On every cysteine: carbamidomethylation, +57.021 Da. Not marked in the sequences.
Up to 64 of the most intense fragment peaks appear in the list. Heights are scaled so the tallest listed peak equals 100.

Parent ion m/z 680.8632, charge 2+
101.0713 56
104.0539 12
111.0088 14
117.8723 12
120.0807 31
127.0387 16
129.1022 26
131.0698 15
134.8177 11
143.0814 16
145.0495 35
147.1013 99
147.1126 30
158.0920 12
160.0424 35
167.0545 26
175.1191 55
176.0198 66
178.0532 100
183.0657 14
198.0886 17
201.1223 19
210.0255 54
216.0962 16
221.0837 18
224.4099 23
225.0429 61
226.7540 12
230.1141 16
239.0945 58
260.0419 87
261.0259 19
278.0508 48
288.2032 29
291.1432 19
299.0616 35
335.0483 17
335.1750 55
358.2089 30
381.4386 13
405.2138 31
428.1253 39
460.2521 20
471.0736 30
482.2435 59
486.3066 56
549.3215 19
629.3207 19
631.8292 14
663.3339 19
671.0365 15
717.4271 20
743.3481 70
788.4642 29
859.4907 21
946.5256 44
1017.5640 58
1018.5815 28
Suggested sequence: NTQASAATSQLLR
Assignment confidence: secure
Modified residues: none; Mass error: +0.9 ppm; Matched intensity: 19%; Cleavages seen: 8 of 12; Protein: Uncharacterized protein (CHLRE_05g239600v5, A0A2K3DT41); Residues: 355-367; Taxon: Chlamydomonas reinhardtii; Neutral mass: 1359.712 Da; Stretches of unproven order: N1-T2, T8-L11
Identified fragments: y1 = 175.1191, y2 = 288.2032, y6 = 717.4271, y7 = 788.4642, y8 = 859.4907, y9 = 946.5256, y10 = 1017.5640, b2 = 216.0962, y1-NH3 = 158.0920, b2-H2O = 198.0886, immonium Q = 101.0713

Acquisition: Sample source (organism): Chlamydomonas reinhardtii. The sample: strain: 21gr (CC-1690, mt+); genotype: wild type; material: cilia. enzyme=trypsin. Instrument used: Q Exactive HF. Fragmentation used: HCD.